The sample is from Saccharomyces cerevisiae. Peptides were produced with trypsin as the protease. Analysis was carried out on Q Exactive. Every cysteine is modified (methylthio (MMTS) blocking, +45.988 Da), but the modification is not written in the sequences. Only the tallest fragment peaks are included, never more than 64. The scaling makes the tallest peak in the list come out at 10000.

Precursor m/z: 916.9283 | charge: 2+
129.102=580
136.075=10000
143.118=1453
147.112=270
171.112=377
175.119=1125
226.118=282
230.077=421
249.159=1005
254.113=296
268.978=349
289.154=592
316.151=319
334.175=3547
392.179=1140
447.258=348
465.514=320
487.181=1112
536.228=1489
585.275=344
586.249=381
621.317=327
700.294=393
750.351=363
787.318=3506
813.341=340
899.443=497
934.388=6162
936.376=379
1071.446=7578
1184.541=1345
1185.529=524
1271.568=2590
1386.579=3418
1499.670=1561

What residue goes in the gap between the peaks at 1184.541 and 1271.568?
The gap equals 87.027 and corresponds to serine (S), which has a residue mass of 87.032.

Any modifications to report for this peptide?
The answer is no.

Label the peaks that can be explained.
136.075  imm Y
143.118  a(2)
171.112  b(2)
175.119  y(1)
316.151  int(LDS)
334.175  b(3)
392.179  int(YLD)
447.258  b(4)
487.181  y(3)
536.228  y(8)++
586.249  y(4)
700.294  y(5)
750.351  y(12)++
787.318  y(6)
934.388  y(7)
1071.446  y(8)
1184.541  y(9)
1271.568  y(10)
1386.579  y(11)
1499.670  y(12)

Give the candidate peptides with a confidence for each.
GLYLDSLHFSNVYCR 99%

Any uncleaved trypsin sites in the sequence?
The peptide contains none.

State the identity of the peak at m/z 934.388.
The peak at m/z 934.388 belongs to y(7), i.e. the last 7 residues (FSNVYCR), charge 1+.

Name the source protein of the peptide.
Protein ECM21 (ECM21, P38167), residues 826 to 840.